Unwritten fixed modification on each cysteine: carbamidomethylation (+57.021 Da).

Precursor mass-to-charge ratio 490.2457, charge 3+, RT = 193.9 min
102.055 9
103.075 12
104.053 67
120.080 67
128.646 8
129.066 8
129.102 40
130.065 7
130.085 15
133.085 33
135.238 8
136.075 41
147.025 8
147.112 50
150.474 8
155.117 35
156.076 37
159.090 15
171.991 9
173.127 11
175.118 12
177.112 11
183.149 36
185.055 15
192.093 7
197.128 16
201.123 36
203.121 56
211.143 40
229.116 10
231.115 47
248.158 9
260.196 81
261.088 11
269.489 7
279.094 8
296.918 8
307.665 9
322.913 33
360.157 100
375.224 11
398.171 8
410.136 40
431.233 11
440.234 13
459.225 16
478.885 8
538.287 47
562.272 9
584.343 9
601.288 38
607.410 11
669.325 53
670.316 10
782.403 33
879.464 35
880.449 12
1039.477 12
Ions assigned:
- 147.112: y1+ +K
- 260.196: y2+ +L
- 375.224: y3+ +D
- 538.287: y4+ +Y
- 669.325: y5+ +M
- 782.403: y6+ +L
- 879.464: y7+ +P
- 440.234: y7++
- 231.115: b2+ +VM
- 360.157: b3+ +E
- 459.225: b4+ +V
- 129.102: y1-H2O+
- 130.085: y1-NH3+
- 431.233: y7-H2O++
- 203.121: a2+
- 183.149: int PL-CO
- 201.123: int EV-CO
- 211.143: int PL
- 229.116: int EV
- 261.088: int ME
- 410.136: int MYD
- 102.055: Imm-E
- 104.053: Imm-M
- 136.075: Imm-Y
Candidate: VMEVMPLMYDLK
How sure: confident
Calculated monoisotopic mass: 1467.7176 Da
Error: -1.6 ppm
Bonds covered: 10 of 11
Protein match: Pyruvate dehydrogenase phosphatase regulatory subunit, mitochondrial (PDPR, Q8NCN5)
Residues: 434-445

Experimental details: Species: Homo sapiens. Recorded for this sample: material: colorectal tissue, microdissected cells (FFPE); clinical group: cancer. Digestion was done with trypsin. Dissociation method: HCD.